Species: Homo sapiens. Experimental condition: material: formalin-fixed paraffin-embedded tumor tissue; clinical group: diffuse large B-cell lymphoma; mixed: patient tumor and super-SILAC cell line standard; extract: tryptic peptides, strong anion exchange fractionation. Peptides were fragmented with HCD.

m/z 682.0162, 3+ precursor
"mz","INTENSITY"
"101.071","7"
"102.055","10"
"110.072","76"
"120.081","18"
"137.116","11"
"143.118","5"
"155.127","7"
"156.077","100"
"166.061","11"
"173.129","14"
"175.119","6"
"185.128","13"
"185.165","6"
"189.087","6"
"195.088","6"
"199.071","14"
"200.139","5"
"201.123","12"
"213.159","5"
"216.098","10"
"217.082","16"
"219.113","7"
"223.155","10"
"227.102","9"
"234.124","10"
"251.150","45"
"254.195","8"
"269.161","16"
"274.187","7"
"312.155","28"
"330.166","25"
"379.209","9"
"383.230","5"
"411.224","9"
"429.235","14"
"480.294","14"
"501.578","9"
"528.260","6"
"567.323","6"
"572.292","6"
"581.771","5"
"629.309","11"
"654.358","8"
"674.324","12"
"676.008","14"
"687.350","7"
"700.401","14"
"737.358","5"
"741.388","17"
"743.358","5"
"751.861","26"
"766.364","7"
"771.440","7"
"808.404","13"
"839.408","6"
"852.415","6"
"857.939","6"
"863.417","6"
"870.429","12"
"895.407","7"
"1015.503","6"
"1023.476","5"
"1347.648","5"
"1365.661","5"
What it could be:
1) ESIVLHGATLQEHTC(+57.02)VLH 0.99
Mods: carbamidomethylation on C15
Elemental formula: C88H142N26O28S
Calculated mass: 2043.0208 Da
Matched intensity: 66%
Protein: Mannose-1-phosphate guanylyltransferase regulatory subunit alpha (GMPPA, Q96IJ6)
Measured neutral mass: 2043.027 Da
Order not fixed by the main ion series: E1-S2, G7-L10, C15-V16
Ions assigned: 156.077 y1+, 110.072 Imm-H, 251.150 y2-H2O+, 312.155 b3-H2O+, 751.861 y13++, 330.166 b3+, 269.161 y2+, 217.082 b2+, 199.071 b2-H2O+, 173.129 SI-CO internal, 676.008 p-H2O+++, 429.235 b4+, 808.404 y14++, 201.123 SI internal, 674.324 y12-H2O++, 629.309 y5+, 102.055 a1+, 379.209 LHGA internal, 411.224 b4-H2O+, 766.364 y6+, 101.071 Imm-Q, 895.407 y7+, 185.165 IV-CO internal, 195.088 HG internal, 857.939 y15++, 189.087 a2+, 572.292 y15+++, 528.260 y4+, 1023.476 y8+, 1347.648 y12-H2O+, 213.159 IV internal, 1365.661 y12+